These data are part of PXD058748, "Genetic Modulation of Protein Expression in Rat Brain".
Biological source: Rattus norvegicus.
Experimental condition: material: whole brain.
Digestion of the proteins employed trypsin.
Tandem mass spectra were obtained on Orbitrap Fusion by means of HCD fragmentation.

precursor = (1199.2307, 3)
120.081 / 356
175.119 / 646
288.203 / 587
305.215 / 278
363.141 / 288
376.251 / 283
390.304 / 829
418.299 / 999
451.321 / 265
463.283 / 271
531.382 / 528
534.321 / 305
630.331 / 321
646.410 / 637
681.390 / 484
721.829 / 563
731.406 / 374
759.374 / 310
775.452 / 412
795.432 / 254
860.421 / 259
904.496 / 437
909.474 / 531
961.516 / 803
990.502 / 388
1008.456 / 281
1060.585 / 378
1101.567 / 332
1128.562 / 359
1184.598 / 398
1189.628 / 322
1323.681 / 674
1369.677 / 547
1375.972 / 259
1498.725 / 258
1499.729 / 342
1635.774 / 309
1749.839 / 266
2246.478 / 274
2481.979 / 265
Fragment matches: y1 (175.119); y2 (288.203); y5 (630.331); y6 (759.374); y7 (860.421); y9 (1101.567); b1 (418.299); b2 (531.382); b3 (646.410); b4 (775.452); b5 (904.496); b6 (961.516); b7 (1060.585); b8 (1189.628); b13 (1749.839); y10-64 (1184.598); y12-64 (1369.677); y13-64 (1498.725); y14-64 (1635.774); a1 (390.304); imm F (120.081); cleaved tag (305.215); y13-64 iso1 (1499.729)
Assignment: (+304.21)-IIDEEGVESINDMFHENAM(+15.99)LQTENNNLR
Assignment confidence: 60%
Other contenders: (+304.21)-IIDEEGVESINDM(+15.99)FHENAMLQTENNNLR (prob. 30%)
The doubt is over which residue is modified.